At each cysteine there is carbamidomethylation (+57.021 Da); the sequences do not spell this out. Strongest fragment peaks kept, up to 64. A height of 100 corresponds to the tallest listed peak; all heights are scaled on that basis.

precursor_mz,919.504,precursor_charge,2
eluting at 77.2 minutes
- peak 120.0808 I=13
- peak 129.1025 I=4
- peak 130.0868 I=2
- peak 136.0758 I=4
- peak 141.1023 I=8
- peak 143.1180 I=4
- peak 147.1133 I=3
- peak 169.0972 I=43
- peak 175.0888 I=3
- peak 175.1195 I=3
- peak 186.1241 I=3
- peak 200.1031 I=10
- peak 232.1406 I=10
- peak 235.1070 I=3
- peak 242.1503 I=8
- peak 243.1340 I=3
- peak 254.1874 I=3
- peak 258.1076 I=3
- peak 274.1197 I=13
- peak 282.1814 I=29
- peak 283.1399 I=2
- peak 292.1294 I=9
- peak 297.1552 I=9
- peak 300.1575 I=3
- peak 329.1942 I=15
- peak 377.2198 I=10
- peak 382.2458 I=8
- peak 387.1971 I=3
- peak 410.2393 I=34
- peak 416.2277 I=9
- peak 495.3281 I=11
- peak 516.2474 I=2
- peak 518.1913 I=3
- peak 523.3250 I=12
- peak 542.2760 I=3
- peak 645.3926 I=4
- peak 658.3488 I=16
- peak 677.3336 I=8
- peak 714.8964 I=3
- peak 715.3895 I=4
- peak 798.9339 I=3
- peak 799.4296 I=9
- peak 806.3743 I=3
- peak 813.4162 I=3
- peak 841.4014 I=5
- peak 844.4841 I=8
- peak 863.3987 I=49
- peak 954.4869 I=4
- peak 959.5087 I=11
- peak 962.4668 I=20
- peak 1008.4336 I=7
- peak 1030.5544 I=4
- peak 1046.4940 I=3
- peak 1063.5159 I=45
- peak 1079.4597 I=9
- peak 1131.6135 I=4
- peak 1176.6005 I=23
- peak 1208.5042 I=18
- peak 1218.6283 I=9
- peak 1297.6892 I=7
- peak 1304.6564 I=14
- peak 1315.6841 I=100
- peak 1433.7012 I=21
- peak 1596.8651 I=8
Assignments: 147.1133 [y1 +K]; 645.3926 [y7]; 844.4841 [y9 +AQ]; 959.5087 [y10 +D]; 1030.5544 [y11 +A]; 1131.6135 [y12 +T]; 1218.6283 [y13 +S]; 1315.6841 [y14 +P]; 658.3488 [y14²⁺]; 714.8964 [y15²⁺ +L]; 1596.8651 [y17 +PA]; 798.9339 [y17²⁺]; 242.1503 [b3 +GAI]; 410.2393 [b5 +PA]; 523.3250 [b6 +L]; 129.1025 [y1-H2O]; 130.0868 [y1-NH3]; 1297.6892 [y14-H2O]; 1176.6005 [b13-NH3]; 382.2458 [a5]; 495.3281 [a6]; 258.1076 [ADA internal]; 282.1814 [AIP internal]
Putative peptide: GAIPALPSTADAQGLIAGSK (confident, 99%)
Molecular formula: C80H136N22O27; Monoisotopic mass: 1836.9945 Da; Matched intensity: 43%; Backbone bonds with an ion: 10 of 19; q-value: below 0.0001; Order not fixed by the main ion series: G1-I3, P4-A5, A12-Q13, G14-S19
Likely interfering peptide: FSGIEQLTVGENFSPGR (2+, m/z 919.46): 175.1195 [y1]; 232.1406 [y2]; 235.1070 [b2]; 292.1294 [b3]; 329.1942 [y3]; 416.2277 [y4]; 677.3336 [y6]; 863.3987 [y8]; 962.4668 [y9]; 1063.5159 [y10]; 1304.6564 [y12]; 1433.7012 [y13]

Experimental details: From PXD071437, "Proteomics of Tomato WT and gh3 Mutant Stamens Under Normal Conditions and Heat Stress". The sample was prepared from Solanum lycopersicum. Conditions of this sample: strain: Micro-Tom; material: stamens from 10 mm floral buds. Proteolysis: trypsin. Instrument: Q Exactive.